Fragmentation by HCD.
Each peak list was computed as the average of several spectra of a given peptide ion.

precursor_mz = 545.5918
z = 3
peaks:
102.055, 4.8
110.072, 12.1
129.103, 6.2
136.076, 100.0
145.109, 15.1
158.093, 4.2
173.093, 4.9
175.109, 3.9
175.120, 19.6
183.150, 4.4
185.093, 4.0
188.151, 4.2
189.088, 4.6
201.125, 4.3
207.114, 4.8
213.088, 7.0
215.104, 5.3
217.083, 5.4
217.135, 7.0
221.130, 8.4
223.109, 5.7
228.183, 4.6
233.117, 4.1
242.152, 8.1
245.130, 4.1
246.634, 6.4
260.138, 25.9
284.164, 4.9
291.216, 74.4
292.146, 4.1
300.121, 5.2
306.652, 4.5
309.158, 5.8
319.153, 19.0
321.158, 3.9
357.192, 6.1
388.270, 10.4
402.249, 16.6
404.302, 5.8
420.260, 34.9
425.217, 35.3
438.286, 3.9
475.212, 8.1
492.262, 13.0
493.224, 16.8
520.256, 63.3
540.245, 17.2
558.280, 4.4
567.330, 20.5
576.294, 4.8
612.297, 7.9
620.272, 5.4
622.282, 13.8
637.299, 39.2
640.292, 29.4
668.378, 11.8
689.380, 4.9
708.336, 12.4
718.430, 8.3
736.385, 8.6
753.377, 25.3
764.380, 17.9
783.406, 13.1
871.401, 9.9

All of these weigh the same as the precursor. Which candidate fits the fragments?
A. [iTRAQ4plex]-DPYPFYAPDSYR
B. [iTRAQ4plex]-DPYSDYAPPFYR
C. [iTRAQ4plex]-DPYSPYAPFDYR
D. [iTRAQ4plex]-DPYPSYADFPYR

A

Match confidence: 0.99
Annotation:
  175.120 y1
  425.217 y3
  540.245 y4
  637.299 y5
  319.153 y5(2+)
  708.336 y6
  871.401 y7
  260.138 b1
  357.192 b2
  520.256 b3
  764.380 b5
  158.093 y1-NH3
  321.158 y2-NH3
  620.272 y5-NH3
  492.262 a3
  736.385 a5
  185.093 int PD-CO
  213.088 int PD
  217.135 int PF-CO
  245.130 int PF
  300.121 int PDS
  576.294 int PFYAP
  136.076 imm(Y)
  145.109 intact tag